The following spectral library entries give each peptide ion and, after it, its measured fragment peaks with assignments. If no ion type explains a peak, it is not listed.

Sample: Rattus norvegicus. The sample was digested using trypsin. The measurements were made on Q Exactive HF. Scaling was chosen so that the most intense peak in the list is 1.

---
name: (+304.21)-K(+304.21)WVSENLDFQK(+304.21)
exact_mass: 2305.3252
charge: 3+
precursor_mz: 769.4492
data:
  120.081: 0.31  # Imm-F
  159.092: 0.09  # Imm-W
  305.215: 0.40  # whole tag
  369.262: 0.13  # b1++
  451.320: 1.00  # y1
  562.352: 0.18  # y2-NH3
  579.379: 0.24  # y2
  668.376: 0.11  # b6-NH3++
  726.447: 0.50  # y3
  737.518: 0.13  # b1
  841.474: 0.37  # y4
  923.597: 0.21  # b2
  954.565: 0.14  # y5
  994.671: 0.10  # a3
  1022.664: 0.27  # b3
  1109.703: 0.16  # b4
  1210.749: 0.11  # a5
  1238.744: 0.21  # b5
  1284.675: 0.23  # y8
  1324.791: 0.11  # a6
  1352.781: 0.69  # b6
  1465.868: 0.15  # b7
  1569.826: 0.13  # y10
  1580.894: 0.75  # b8
  1727.961: 0.12  # b9
  1856.020: 0.15  # b10
  2306.335: 0.31  # precursor
Probability correct: 0.99

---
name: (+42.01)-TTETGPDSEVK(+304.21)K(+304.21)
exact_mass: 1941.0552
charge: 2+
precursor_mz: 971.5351
data:
  213.087: 0.09  # internal PD
  227.103: 0.25  # b2-H2O
  231.098: 0.11  # internal TE
  305.214: 0.14  # whole tag
  332.145: 0.04  # internal TET
  356.145: 0.16  # b3-H2O
  374.156: 0.09  # b3
  451.320: 0.38  # y1
  457.192: 0.09  # b4-H2O
  475.204: 0.06  # b4
  514.214: 0.11  # b5-H2O
  725.432: 0.04  # y8-H2O++
  775.956: 0.04  # y9-H2O++
  883.622: 0.29  # y2
  960.533: 0.04  # internal PDSEVK(+304.21)
  982.690: 0.33  # y3
  1111.734: 0.16  # y4
  1198.765: 0.79  # y5
  1313.782: 0.08  # y6
  1410.846: 0.76  # y7
  1467.867: 1.00  # y8
  1491.751: 0.24  # b11
  1568.914: 0.70  # y9
  1679.946: 0.07  # y10-H2O
  1697.955: 0.15  # y10
  1799.004: 0.21  # y11
Probability correct: 0.99

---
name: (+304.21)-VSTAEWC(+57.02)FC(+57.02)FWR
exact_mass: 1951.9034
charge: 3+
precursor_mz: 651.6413
data:
  120.081: 0.29  # Imm-F
  158.092: 0.03  # y1-NH3
  159.092: 1.00  # Imm-W
  175.119: 0.22  # y1
  201.087: 0.03  # internal AE
  280.111: 0.13  # internal C(+57.02)F-CO
  305.215: 0.07  # whole tag
  308.106: 0.11  # internal C(+57.02)F
  344.172: 0.07  # y2-NH3
  347.117: 0.03  # internal WC(+57.02)
  361.198: 0.13  # y2
  376.288: 0.06  # a1
  404.283: 0.22  # b1
  455.175: 0.02  # internal FC(+57.02)F
  468.137: 0.07  # internal C(+57.02)FC(+57.02)
  473.305: 0.06  # b2-H2O
  491.240: 0.04  # y3-NH3
  491.315: 0.13  # b2
  494.186: 0.02  # internal WC(+57.02)F
  564.366: 0.06  # a3
  574.352: 0.23  # b3-H2O
  592.363: 0.29  # b3
  635.405: 0.06  # a4
  645.390: 0.07  # b4-H2O
  663.400: 0.39  # b4
  668.297: 0.39  # y4
  764.447: 0.13  # a5
  792.442: 0.88  # b5
  798.338: 0.03  # y5-NH3
  815.366: 0.72  # y5
  950.527: 0.04  # a6
  958.370: 0.05  # y6-NH3
  975.396: 0.79  # y6
  978.523: 0.10  # b6
  1161.476: 0.30  # y7
  1272.506: 0.04  # y8-H2O
  1290.519: 0.07  # y8
Probability correct: 0.99